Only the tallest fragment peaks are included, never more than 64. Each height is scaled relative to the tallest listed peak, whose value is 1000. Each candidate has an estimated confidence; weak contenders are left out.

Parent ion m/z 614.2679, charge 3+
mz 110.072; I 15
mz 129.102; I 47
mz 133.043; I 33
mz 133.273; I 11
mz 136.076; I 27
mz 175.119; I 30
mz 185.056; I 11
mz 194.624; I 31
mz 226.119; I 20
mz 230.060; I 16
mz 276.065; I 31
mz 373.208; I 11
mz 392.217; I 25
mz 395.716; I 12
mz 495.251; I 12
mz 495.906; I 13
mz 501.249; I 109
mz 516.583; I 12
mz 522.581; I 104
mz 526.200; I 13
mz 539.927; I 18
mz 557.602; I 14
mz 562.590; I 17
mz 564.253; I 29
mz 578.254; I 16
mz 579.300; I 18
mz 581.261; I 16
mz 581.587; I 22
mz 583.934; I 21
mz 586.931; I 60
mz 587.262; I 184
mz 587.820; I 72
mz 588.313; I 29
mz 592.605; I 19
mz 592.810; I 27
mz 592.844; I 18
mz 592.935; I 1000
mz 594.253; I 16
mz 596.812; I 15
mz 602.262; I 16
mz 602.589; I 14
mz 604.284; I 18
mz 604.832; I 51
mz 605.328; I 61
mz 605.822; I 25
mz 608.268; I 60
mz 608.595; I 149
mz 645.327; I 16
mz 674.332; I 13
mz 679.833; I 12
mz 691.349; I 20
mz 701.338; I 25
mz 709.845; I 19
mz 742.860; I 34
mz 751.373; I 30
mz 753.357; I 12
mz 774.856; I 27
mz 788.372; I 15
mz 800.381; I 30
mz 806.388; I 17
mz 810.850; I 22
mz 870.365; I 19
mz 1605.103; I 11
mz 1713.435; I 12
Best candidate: C[+57.0215]DM[+15.9949]EDERVVSSERGR (0.99)
Elemental formula: C69H117N25O30S2
Theoretical neutral mass: 1839.7840 Da
Precursor error: -1.1 ppm
Backbone bonds with an ion: 8 of 14
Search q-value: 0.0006
Neutral mass: 1839.782 Da
Peak identities:
mz 110.072; I 15; label ?
mz 129.102; I 47; label ?
mz 133.043; I 33; label a1
mz 133.273; I 11; label ?
mz 136.076; I 27; label ?
mz 175.119; I 30; label y1
mz 185.056; I 11; label ?
mz 194.624; I 31; label y3 2+
mz 226.119; I 20; label ?
mz 230.060; I 16; label ?
mz 276.065; I 31; label b2
mz 373.208; I 11; label ?
mz 392.217; I 25; label ?
mz 395.716; I 12; label y7 2+
mz 495.251; I 12; label ?
mz 495.906; I 13; label ?
mz 501.249; I 109; label ?
mz 516.583; I 12; label ?
mz 522.581; I 104; label y13 3+
mz 526.200; I 13; label b8 2+
mz 539.927; I 18; label ?
mz 557.602; I 14; label ?
mz 562.590; I 17; label ?
mz 564.253; I 29; label ?
mz 578.254; I 16; label ?
mz 579.300; I 18; label y10-NH3 2+
mz 581.261; I 16; label ?
mz 581.587; I 22; label ?
mz 583.934; I 21; label ?
mz 586.931; I 60; label ?
mz 587.262; I 184; label ?
mz 587.820; I 72; label y10 2+
mz 588.313; I 29; label ?
mz 592.605; I 19; label ?
mz 592.810; I 27; label ?
mz 592.844; I 18; label ?
mz 592.935; I 1000; label precursor-CH4SO 3+
mz 594.253; I 16; label ?
mz 596.812; I 15; label ?
mz 602.262; I 16; label ?
mz 602.589; I 14; label ?
mz 604.284; I 18; label ?
mz 604.832; I 51; label ?
mz 605.328; I 61; label ?
mz 605.822; I 25; label ?
mz 608.268; I 60; label precursor-H2O 3+
mz 608.595; I 149; label precursor-NH3 3+
mz 645.327; I 16; label y11 2+
mz 674.332; I 13; label y6-NH3
mz 679.833; I 12; label ?
mz 691.349; I 20; label y6
mz 701.338; I 25; label y12-NH3 2+
mz 709.845; I 19; label y12 2+
mz 742.860; I 34; label ?
mz 751.373; I 30; label ?
mz 753.357; I 12; label ?
mz 774.856; I 27; label y13-NH3 2+
mz 788.372; I 15; label ?
mz 800.381; I 30; label ?
mz 806.388; I 17; label ?
mz 810.850; I 22; label ?
mz 870.365; I 19; label ?
mz 1605.103; I 11; label ?
mz 1713.435; I 12; label ?

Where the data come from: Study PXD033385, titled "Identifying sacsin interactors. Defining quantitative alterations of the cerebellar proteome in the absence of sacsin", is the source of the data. Species in the dataset: Homo sapiens and Mus musculus. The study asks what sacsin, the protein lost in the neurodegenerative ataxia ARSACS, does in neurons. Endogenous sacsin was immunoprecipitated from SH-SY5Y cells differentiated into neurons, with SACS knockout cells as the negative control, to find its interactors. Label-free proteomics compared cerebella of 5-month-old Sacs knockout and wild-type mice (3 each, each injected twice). Digested with trypsin. Dissociation method: HCD.